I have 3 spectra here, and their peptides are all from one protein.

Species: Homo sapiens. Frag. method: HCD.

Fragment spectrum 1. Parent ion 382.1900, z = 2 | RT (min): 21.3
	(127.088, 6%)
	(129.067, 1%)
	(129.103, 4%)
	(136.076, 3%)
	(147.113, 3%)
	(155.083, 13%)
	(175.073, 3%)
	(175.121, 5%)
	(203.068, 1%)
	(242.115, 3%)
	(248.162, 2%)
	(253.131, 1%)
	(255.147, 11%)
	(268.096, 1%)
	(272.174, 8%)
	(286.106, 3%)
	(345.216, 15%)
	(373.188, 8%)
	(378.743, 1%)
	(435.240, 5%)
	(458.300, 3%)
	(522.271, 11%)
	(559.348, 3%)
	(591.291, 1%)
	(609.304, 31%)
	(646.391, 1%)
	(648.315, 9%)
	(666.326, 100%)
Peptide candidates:
* PGSSYPR - probable, 90%
Identified fragments:
666.326	y6
609.304	y5
155.083	b2
522.271	y4
255.147	y2-NH3
648.315	y6-H2O
272.174	y2
373.188	p-H2O++
127.088	a2
435.240	y3
175.121	y1
136.076	imm Y
175.073	SS internal
242.115	b3
591.291	y5-H2O

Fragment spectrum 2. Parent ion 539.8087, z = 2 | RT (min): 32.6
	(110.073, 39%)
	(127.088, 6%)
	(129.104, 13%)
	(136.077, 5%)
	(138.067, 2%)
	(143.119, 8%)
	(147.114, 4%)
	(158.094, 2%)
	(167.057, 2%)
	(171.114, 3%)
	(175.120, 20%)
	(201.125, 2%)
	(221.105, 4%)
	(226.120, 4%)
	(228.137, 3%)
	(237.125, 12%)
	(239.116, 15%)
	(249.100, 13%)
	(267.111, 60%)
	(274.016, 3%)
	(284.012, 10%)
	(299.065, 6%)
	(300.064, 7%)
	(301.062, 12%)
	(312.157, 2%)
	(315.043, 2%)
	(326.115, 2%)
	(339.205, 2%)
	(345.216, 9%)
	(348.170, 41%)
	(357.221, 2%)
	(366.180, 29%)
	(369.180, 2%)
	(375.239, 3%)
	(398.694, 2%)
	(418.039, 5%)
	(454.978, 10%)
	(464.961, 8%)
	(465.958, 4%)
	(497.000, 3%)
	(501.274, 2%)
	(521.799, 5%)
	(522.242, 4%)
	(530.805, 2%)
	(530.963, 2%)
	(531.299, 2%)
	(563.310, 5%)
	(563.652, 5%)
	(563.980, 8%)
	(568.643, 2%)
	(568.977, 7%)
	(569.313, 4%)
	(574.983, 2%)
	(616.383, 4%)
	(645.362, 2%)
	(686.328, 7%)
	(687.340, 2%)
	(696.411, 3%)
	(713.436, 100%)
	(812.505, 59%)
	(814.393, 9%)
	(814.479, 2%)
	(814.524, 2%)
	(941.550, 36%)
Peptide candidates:
* HEVPQISIR - confident, 99%
Identified fragments:
713.436	y6
267.111	b2
812.505	y7
348.170	b3-H2O
110.073	imm H
941.550	y8
366.180	b3
175.120	y1
239.116	a2
249.100	b2-H2O
226.120	PQ internal
616.383	y5
696.411	y6-NH3
375.239	y3
357.221	y6++
531.299	p-NH3++
158.094	y1-NH3
530.805	p-H2O++
339.205	PQI internal
201.125	IS internal

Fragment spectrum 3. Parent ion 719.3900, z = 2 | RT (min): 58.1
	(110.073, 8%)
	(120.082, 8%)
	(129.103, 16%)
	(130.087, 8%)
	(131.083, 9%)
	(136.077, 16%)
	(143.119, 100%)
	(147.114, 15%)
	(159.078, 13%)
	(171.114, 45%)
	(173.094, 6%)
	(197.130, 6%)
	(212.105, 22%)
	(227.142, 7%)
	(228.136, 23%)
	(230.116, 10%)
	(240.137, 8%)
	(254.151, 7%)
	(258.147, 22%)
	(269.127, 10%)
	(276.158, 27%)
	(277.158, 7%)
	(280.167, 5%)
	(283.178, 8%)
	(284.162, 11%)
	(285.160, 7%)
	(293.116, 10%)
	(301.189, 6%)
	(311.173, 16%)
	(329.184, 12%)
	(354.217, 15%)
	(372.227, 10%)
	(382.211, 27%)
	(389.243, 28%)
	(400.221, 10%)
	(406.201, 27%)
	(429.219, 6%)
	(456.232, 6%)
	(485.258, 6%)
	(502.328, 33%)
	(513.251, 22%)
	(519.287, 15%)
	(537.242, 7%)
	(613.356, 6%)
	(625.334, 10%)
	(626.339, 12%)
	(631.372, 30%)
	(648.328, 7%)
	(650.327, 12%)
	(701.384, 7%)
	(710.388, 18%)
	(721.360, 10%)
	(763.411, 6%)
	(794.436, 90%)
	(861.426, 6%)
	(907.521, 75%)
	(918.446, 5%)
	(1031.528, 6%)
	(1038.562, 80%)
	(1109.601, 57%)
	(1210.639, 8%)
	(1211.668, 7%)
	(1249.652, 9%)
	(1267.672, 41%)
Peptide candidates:
* GLGTAMLYELIEK - confident, 99%
Identified fragments:
143.119	a2
794.436	y6
1038.562	y8
907.521	y7
1109.601	y9
171.114	b2
1267.672	y11
502.328	y4
631.372	y5
389.243	y3
382.211	b5-H2O
406.201	LYE internal
276.158	y2
228.136	b3
258.147	y2-H2O
513.251	b6-H2O
212.105	GTA-H2O internal
710.388	p-H2O++
129.103	y1-H2O
136.077	imm Y
311.173	b4-H2O
147.114	y1
519.287	LYEL internal
159.078	GT internal
626.339	b7-H2O
329.184	b4
625.334	y11-H2O++
400.221	b5
372.227	a5
293.116	YE internal
230.116	GTA internal
131.083	GT-CO internal
1249.652	y11-H2O
1210.639	y10
130.087	y1-NH3
277.158	LY internal
537.242	MLYE internal
173.094	TA internal
1031.528	b10-H2O
301.189	a4
613.356	y5-H2O
918.446	b9-H2O

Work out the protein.
E3 ubiquitin-protein ligase RNF25 (RNF25, Q96BH1).

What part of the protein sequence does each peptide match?
HEVPQISIR (76-84), GLGTAMLYELIEK (108-120), PGSSYPR (428-434).

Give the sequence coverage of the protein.
29 of 459 amino acid residues (6%).